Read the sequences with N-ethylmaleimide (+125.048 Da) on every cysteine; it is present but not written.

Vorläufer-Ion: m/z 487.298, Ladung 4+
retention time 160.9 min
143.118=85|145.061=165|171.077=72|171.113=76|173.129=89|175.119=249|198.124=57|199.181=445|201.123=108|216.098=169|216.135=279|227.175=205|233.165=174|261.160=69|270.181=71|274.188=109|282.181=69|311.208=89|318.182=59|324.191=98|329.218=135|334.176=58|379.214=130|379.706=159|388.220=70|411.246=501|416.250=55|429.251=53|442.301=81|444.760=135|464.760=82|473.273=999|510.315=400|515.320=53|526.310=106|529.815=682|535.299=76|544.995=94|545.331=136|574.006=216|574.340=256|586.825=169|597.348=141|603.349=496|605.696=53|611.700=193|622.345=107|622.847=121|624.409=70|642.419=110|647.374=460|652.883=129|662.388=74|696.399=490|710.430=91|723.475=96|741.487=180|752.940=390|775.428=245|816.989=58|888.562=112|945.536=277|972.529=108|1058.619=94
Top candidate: ILSKLSVFLGLQHVHVR (0.99)
PTMs: none
Chemical formula: C91H152N26O21
Protein match: Tubulin-specific chaperone D (Tbcd, Q9VQ78)
Location: 1096-1112
Measured neutral mass: 1945.163 Da
Order not fixed by the main ion series: none
What each peak is: {"y1": 175.119, "y2": 274.188, "y3": 411.246, "y4": 510.315, "y5": 647.374, "y5 2+": 324.191, "y6": 775.428, "y6 2+": 388.220, "y7 2+": 444.760, "y8": 945.536, "y8 2+": 473.273, "y9": 1058.619, "y9 2+": 529.815, "y10 2+": 603.349, "y11 2+": 652.883, "y12 2+": 696.399, "y13 2+": 752.940, "y14 2+": 816.989, "y14 3+": 544.995, "y15 3+": 574.006, "y16 3+": 611.700, "b2": 227.175, "b4": 442.301, "b6": 642.419, "b7": 741.487, "b8": 888.562, "y6-NH3 2+": 379.706, "y8-NH3 2+": 464.760, "b6-H2O": 624.409, "b7-H2O": 723.475, "a2": 199.181, "internal-LG-CO": 143.118, "internal-LG": 171.113, "internal-LS-CO": 173.129, "internal-SK-H2O": 198.124, "internal-LS": 201.123, "internal-SK": 216.135, "internal-FL-CO": 233.165, "internal-FL": 261.160, "internal-LSK-H2O": 311.208, "internal-FLG": 318.182, "internal-LSK": 329.218, "internal-SVF": 334.176, "internal-SKLS": 416.250, "y14 3+ iso1": 545.331, "y15 3+ iso1": 574.340}

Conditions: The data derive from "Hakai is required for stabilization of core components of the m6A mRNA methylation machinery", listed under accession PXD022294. The sample is from Drosophila melanogaster. Experimental condition: strain: S2R+; material: cells; genotype: control knockdown (lacZ dsRNA). Digested with trypsin. Spectra were recorded on Q Exactive Plus using HCD fragmentation.